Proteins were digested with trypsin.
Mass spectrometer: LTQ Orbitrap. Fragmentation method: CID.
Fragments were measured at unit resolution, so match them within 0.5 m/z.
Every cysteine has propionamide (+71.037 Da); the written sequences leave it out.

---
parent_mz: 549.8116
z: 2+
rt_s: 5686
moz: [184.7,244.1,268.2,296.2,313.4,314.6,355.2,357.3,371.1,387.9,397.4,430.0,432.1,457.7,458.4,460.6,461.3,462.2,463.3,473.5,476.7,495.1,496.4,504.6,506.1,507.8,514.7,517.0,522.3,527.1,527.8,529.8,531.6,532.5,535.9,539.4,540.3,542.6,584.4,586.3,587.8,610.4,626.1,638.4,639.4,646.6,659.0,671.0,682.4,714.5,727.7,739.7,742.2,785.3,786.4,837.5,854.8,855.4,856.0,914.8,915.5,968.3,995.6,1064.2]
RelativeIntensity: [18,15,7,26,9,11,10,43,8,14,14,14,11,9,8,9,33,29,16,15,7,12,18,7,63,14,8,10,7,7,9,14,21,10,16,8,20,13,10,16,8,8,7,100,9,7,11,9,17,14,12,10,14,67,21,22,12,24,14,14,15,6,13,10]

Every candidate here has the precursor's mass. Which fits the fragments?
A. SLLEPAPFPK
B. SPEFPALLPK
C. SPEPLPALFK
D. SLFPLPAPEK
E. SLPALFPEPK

Which one? B, SPEFPALLPK. A count of matched b and y ions gives 6 for A, 12 for B, 6 for C, 1 for D and 3 for E.

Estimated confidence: 99%
Ion assignments: 638.4 -> y6; 785.3 -> y7; 506.1 -> y9^2; 357.3 -> y3; 461.3 -> b4; 296.2 -> b3-H2O; 855.4 -> b8; 837.5 -> b8-H2O; 786.4 -> y7 isotope; 540.3 -> b5-H2O; 244.1 -> y2; 742.2 -> b7; 457.7 -> y8^2; 639.4 -> y6 isotope